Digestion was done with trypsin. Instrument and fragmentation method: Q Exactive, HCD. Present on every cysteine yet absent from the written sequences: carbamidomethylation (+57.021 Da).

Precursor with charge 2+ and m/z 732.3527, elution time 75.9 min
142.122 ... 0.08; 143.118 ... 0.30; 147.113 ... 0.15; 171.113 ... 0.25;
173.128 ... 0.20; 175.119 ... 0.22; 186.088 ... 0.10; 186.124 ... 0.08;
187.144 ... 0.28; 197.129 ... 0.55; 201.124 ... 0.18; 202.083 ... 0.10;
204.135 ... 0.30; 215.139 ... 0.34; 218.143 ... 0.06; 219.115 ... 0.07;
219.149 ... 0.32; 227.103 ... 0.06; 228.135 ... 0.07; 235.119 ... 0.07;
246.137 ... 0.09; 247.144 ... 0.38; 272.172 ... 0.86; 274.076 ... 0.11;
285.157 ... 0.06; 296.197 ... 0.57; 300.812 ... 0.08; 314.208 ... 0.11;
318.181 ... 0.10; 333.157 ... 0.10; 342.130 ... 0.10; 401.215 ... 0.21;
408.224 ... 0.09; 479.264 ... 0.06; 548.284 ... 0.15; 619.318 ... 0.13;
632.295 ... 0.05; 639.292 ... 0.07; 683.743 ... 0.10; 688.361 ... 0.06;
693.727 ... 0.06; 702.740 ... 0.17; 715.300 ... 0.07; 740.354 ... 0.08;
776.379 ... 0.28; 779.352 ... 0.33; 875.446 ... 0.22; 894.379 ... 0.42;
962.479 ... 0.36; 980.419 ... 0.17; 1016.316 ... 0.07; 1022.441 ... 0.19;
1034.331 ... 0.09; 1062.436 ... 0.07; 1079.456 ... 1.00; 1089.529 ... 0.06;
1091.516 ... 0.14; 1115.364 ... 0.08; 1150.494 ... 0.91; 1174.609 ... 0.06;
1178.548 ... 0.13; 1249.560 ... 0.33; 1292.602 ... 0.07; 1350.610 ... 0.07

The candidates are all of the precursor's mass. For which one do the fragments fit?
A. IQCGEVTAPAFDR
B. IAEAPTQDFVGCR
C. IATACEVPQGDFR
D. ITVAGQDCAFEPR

ITVAGQDCAFEPR (D). The counts of b and y ions that match are 2 for A, 2 for B, 3 for C and 14 for D.

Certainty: 99%
Annotation: 143.118 [int VA-CO]; 171.113 [int VA]; 173.128 [int TV-CO]; 175.119 [y1]; 186.088 [int GQ]; 187.144 [a2]; 197.129 [b2-H2O]; 201.124 [int TV]; 215.139 [b2]; 219.115 [int AF]; 227.103 [int EP]; 228.135 [int VAG]; 272.172 [y2]; 296.197 [b3-H2O]; 314.208 [b3]; 401.215 [y3]; 548.284 [y4]; 619.318 [y5]; 779.352 [y6]; 894.379 [y7]; 1022.441 [y8]; 1062.436 [y9-NH3]; 1079.456 [y9]; 1150.494 [y10]; 1249.560 [y11]; 1350.610 [y12]